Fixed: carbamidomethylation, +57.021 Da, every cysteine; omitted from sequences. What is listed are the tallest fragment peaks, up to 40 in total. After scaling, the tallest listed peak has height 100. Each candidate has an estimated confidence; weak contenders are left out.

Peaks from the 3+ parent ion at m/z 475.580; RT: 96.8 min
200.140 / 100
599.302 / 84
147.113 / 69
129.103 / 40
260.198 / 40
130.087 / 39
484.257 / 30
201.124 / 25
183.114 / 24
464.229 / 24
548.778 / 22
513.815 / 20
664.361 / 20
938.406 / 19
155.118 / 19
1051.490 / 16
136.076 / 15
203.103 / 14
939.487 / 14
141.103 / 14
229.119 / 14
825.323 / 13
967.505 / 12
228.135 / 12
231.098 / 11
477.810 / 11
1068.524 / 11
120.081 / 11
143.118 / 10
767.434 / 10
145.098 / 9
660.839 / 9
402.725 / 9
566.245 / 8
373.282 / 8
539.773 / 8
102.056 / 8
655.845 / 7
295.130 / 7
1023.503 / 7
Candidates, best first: {"NITEYCRDLIK": "99%"}
Molecular formula: C61H101N17O20S | Monoisotopic mass: 1423.7129 Da | Bonds covered: 8 of 10
Fragment assignments:
- 147.113: y1+
- 260.198: y2+
- 373.282: y3+
- 402.725: y6++
- 967.505: y7+
- 484.257: y7++
- 548.778: y8++
- 599.302: y9++
- 655.845: y10++
- 228.135: b2+
- 129.103: y1-H2O+
- 130.087: y1-NH3+
- 539.773: y8-H2O++
- 200.140: a2+
- 201.124: int(DL-CO)
- 203.103: int(TE-CO)
- 229.119: int(DL)
- 231.098: int(TE)
- 102.056: imm. E
- 136.076: imm. Y

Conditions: This one is from Homo sapiens. Recorded for this sample: material: colorectal tissue, microdissected cells (FFPE); clinical group: adenoma. For digestion, trypsin was used. The fragments were produced by HCD.